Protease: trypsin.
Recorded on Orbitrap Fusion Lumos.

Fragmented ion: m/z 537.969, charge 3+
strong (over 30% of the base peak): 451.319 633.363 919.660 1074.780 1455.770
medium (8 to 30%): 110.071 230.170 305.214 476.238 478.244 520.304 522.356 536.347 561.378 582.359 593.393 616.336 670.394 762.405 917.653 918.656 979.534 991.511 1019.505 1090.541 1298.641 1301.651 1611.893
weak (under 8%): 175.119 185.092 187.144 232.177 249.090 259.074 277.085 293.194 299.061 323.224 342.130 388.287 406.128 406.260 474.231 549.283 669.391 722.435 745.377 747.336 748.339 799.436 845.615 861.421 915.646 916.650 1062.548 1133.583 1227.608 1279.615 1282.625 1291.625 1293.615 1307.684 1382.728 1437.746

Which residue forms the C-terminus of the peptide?
Lysine [K].

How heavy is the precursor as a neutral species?
1610.885 Da, which is the difference m/z − 1.00728 multiplied by 3.

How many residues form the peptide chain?
Residues: 9.

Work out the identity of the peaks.
b3 633.363, y1 451.319, b6 1019.505, y6 979.534, a6 991.511, intact tag 305.214, b4 762.405, y2 522.356, b3-NH3 616.336, y3 593.393, b7 1090.541, precursor 1611.893, a7 1062.548, b4-NH3 745.377, y8-H2O 1133.583, y4 722.435

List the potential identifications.
(+304.21)-RGN(+0.98)EQEAAK(+304.21) (high, 98%)

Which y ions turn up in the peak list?
y1, y2, y3, y4 and y6.

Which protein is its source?
Thyroid hormone receptor-associated protein 3 (Thrap3, Q569Z6), residues 657 to 665.